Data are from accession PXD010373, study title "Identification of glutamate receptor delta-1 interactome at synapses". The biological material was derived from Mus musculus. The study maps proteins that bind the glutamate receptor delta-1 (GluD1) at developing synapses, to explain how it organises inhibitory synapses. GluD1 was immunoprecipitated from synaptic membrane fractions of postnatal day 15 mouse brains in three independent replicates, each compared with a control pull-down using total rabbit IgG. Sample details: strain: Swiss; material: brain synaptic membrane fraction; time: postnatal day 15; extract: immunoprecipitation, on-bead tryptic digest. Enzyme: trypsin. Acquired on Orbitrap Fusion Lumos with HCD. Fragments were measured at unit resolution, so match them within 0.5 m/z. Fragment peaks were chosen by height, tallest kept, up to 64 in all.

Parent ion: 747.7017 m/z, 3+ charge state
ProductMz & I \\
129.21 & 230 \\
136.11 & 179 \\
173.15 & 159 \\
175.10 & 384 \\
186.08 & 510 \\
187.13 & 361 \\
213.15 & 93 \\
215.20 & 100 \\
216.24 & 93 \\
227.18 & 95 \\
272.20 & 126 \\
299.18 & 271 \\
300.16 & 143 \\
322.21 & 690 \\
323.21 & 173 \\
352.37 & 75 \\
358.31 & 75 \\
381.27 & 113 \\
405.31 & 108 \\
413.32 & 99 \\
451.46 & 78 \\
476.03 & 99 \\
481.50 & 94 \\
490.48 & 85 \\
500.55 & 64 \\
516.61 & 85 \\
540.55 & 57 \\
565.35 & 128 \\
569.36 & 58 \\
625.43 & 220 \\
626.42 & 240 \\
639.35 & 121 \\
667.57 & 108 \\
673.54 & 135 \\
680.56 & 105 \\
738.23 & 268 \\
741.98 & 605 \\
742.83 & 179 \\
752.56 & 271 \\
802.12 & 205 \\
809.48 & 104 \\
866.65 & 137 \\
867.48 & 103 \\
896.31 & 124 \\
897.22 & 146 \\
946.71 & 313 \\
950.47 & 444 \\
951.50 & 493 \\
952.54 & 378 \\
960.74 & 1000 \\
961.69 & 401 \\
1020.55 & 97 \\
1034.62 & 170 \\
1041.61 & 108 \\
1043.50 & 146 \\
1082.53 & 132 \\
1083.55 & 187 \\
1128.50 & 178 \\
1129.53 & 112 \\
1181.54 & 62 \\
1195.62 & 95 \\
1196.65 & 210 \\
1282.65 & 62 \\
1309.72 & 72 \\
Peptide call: (pyro)-QIREEVASTVSSSYRNEFR
Estimated probability: 99%
Close rivals: -
PTMs: cyclisation to pyroglutamate on the N-terminus; Formula: C95H149N29O34; Precursor error: +0.5 ppm; Backbone bonds with an ion: 10 of 18; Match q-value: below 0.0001; Protein: Microtubule-associated protein 6 (Map6, Q7TSJ2); Taxon: Mus musculus; Residues whose order the peaks leave open: Q1-R3, T9-R15
Ions assigned: 136.11 is Y immonium, 175.10 is y(1), 322.21 is y(2), 381.27 is b(3), 405.31 is b(7)(2+), 451.46 is y(3), 565.35 is y(4), 639.35 is b(5), 673.54 is y(11)(2+), 738.23 is b(6), 741.98 is p-H2O(3+), 752.56 is y(13)(2+), 802.12 is y(14)(2+), 809.48 is b(7), 866.65 is y(15)(2+), 896.31 is b(8) or b(16)(2+), 951.50 is b(17)-H2O(2+), 960.74 is b(17)(2+), 1128.50 is y(9)-NH3, 1129.53 is y(9)-NH3 iso1